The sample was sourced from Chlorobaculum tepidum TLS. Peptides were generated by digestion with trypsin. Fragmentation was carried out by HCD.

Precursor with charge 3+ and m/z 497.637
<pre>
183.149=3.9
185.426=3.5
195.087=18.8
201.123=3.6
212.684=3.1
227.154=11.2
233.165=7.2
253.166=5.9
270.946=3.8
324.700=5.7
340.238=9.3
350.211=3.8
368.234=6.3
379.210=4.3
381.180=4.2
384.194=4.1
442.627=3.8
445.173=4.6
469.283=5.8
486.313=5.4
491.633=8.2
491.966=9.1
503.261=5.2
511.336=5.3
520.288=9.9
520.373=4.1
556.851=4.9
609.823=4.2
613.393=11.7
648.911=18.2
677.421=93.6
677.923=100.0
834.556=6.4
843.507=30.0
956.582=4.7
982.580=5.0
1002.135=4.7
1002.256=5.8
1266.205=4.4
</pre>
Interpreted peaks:
- 520.288: y4
- 843.507: y7
- 556.851: y9^2
- 613.393: y10^2
- 648.911: y11^2
- 677.421: y12^2
- 195.087: b2
- 379.210: b4
- 324.700: b6^2
- 486.313: b9^2
- 503.261: y4-NH3
- 982.580: y8-NH3
- 491.633: prec-H2O^3
- 491.966: prec-NH3^3
- 677.923: y12^2 M+1
Candidates: {"HGAIIRPLLPFTR": 0.99}
Mods: none
Elemental formula: C70H115N21O15
Calculated mass: 1489.8882 Da
Cleavages seen: 6 of 12
Protein: tRNA(Ile)-lysidine synthase (tilS, Q8KC15)
Taxon: Chlorobaculum tepidum
Precursor neutral mass: 1489.889 Da
Order taken from the database: I5-R6, P7-L9, P10-R13